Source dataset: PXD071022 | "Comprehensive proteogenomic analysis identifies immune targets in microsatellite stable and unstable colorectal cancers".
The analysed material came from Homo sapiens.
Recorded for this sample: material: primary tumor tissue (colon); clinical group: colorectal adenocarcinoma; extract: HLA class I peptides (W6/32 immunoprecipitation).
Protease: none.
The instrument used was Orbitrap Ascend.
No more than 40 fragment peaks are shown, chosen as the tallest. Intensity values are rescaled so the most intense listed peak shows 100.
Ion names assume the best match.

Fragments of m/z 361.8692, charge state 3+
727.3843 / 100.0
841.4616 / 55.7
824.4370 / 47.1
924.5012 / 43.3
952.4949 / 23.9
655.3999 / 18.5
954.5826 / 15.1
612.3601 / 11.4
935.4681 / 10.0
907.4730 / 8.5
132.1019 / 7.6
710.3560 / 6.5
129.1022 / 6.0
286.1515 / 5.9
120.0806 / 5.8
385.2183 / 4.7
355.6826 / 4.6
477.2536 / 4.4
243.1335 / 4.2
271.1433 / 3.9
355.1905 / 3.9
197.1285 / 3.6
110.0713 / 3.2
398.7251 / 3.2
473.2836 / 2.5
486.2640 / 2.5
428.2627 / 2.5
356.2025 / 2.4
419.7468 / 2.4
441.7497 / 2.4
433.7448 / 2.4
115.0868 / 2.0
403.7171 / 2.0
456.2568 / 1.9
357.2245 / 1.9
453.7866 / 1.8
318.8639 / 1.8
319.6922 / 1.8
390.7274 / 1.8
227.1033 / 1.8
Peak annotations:
132.1019 y1
286.1515 b2
385.2183 b3
456.2568 b4
612.3601 b5
727.3843 b6
824.4370 b7
952.4949 b8
243.1335 y2-NH3
710.3560 b6-NH3
355.1905 b6-H2O++
355.6826 b6-NH3++
403.7171 b7-H2O++
935.4681 b8-NH3
357.2245 a3
428.2627 a4
924.5012 a8
First choice: REVARDPQL
Reliability: 0.99
Modifications: none; Chemical formula: C45H78N16O15; Calculated monoisotopic mass: 1082.5833 Da; Matched intensity: 65%; Bonds covered: 7 of 8; Protein: Ankyrin repeat and SOCS box protein 8 (ASB8, Q9H765); Residues: 228-236; Organism: Homo sapiens; Stretches of unproven order: R1-E2